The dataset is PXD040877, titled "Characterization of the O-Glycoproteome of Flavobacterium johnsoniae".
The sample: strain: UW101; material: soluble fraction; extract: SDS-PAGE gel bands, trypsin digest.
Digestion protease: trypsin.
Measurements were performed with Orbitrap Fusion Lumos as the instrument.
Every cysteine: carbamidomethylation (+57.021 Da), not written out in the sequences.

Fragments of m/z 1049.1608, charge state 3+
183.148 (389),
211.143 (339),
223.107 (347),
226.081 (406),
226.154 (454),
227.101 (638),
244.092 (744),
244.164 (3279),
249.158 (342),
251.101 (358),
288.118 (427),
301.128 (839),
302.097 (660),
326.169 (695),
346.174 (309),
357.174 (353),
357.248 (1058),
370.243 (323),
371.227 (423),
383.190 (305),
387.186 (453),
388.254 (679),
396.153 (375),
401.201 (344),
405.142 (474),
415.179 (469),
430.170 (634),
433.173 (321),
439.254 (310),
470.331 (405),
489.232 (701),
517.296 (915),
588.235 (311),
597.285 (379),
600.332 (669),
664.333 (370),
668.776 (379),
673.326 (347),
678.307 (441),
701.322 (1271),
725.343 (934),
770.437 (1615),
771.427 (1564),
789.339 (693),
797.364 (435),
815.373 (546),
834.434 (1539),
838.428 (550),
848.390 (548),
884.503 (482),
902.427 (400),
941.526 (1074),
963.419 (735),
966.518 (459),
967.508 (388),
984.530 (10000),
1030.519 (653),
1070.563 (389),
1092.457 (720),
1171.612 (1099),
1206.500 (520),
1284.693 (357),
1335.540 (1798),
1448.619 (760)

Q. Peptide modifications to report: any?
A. No, none.

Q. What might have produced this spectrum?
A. YHETGIFDENEIYSYITEGIGEDILPK
Confidence: 99%

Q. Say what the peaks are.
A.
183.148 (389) n/a,
211.143 (339) n/a,
223.107 (347) n/a,
226.081 (406) n/a,
226.154 (454) y2-H2O,
227.101 (638) n/a,
244.092 (744) n/a,
244.164 (3279) y2,
249.158 (342) n/a,
251.101 (358) n/a,
288.118 (427) ETG internal,
301.128 (839) b2,
302.097 (660) GED internal,
326.169 (695) n/a,
346.174 (309) n/a,
357.174 (353) NEI internal,
357.248 (1058) y3,
370.243 (323) n/a,
371.227 (423) n/a,
383.190 (305) n/a,
387.186 (453) n/a,
388.254 (679) n/a,
396.153 (375) n/a,
401.201 (344) ETGI internal,
405.142 (474) n/a,
415.179 (469) IGED internal,
430.170 (634) b3,
433.173 (321) n/a,
439.254 (310) DILP internal,
470.331 (405) y4,
489.232 (701) n/a,
517.296 (915) n/a,
588.235 (311) b5,
597.285 (379) n/a,
600.332 (669) n/a,
664.333 (370) n/a,
668.776 (379) n/a,
673.326 (347) a6,
678.307 (441) n/a,
701.322 (1271) b6,
725.343 (934) n/a,
770.437 (1615) n/a,
771.427 (1564) y7,
789.339 (693) n/a,
797.364 (435) n/a,
815.373 (546) n/a,
834.434 (1539) n/a,
838.428 (550) n/a,
848.390 (548) b7,
884.503 (482) y8,
902.427 (400) n/a,
941.526 (1074) y9,
963.419 (735) b8,
966.518 (459) n/a,
967.508 (388) n/a,
984.530 (10000) n/a,
1030.519 (653) n/a,
1070.563 (389) y10,
1092.457 (720) b9,
1171.612 (1099) y11,
1206.500 (520) b10,
1284.693 (357) y12,
1335.540 (1798) b11,
1448.619 (760) b12